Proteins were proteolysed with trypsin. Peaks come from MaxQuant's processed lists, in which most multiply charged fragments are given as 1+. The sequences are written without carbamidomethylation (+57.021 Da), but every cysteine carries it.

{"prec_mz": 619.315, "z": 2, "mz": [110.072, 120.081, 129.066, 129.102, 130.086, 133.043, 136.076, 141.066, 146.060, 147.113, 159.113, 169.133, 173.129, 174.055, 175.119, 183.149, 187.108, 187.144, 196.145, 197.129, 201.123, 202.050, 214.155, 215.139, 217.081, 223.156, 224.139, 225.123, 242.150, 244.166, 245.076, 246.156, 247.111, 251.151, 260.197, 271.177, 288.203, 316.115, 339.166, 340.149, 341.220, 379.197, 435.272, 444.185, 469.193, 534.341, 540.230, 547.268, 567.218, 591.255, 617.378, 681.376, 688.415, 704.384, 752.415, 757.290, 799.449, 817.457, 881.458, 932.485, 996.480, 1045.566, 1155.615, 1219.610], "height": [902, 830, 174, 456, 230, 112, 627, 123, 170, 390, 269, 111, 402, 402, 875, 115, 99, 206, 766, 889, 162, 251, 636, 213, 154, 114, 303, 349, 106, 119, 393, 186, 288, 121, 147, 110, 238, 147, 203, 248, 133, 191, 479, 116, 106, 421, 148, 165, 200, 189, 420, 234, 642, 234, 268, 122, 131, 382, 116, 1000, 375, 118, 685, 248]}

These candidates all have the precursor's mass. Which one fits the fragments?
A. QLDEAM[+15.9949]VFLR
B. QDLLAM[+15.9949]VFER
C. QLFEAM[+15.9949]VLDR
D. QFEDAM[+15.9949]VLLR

Answer: A
Matches among the b and y ions: 9 for A, 2 for B, 3 for C and 2 for D.

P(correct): 99%
Interpreted peaks: {"immonium F": 120.08, "y1": 175.12, "a2": 214.16, "b2-18": 224.14, "b2-17": 225.12, "b2": 242.15, "y2-17": 271.18, "y2": 288.20, "int(DEA)": 316.12, "b3-18": 339.17, "b3-17": 340.15, "y3": 435.27, "b4-17": 469.19, "y4": 534.34, "b5-17": 540.23, "y5-64": 617.38, "y5": 681.38, "y6-64": 688.42, "y6": 752.42, "y7-64": 817.46, "y7": 881.46, "y8-64": 932.49, "y8": 996.48, "y9-64": 1045.57}